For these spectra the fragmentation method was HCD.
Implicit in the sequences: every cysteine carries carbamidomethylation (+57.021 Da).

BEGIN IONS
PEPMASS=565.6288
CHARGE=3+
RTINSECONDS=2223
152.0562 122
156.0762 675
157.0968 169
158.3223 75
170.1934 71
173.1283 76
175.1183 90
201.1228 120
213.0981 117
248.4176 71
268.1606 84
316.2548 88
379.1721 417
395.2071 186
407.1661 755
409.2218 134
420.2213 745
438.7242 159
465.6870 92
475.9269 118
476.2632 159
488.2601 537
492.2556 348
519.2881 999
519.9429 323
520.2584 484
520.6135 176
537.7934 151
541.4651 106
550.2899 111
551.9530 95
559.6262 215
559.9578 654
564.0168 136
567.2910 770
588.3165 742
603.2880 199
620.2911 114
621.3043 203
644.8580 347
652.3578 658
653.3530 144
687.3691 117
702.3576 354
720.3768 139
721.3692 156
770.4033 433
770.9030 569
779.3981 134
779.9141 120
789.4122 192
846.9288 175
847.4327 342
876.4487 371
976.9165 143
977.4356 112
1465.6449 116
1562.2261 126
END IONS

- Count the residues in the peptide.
  16 residues.

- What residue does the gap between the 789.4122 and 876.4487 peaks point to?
  The match is serine (S): gap 87.0365, residue mass 87.0320.

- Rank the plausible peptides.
  * [Gln->pyro-Glu]-QGTHITVVSHSRPVGH 99%

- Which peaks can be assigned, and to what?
  156.08 (y1+) | 213.10 (y2+) | 409.22 (y4+) | 652.36 (y6+) | 789.41 (y7+) | 395.21 (y7++) | 876.45 (y8+) | 438.72 (y8++) | 488.26 (y9++) | 537.79 (y10++) | 588.32 (y11++) | 644.86 (y12++) | 475.93 (y13+++) | 407.17 (b4+) | 520.26 (b5+) | 621.30 (b6+) | 720.38 (b7+) | 770.40 (b15++) | 603.29 (b6-H2O+) | 702.36 (b7-H2O+) | 379.17 (a4+) | 492.26 (a5+) | 559.63 (precursor-H2O+++) | 559.96 (precursor-NH3+++) | 157.10 (int VG) | 173.13 (int TV-CO) | 201.12 (int TV) | 476.26 (y13+++ isotope) | 770.90 (b15++ isotope)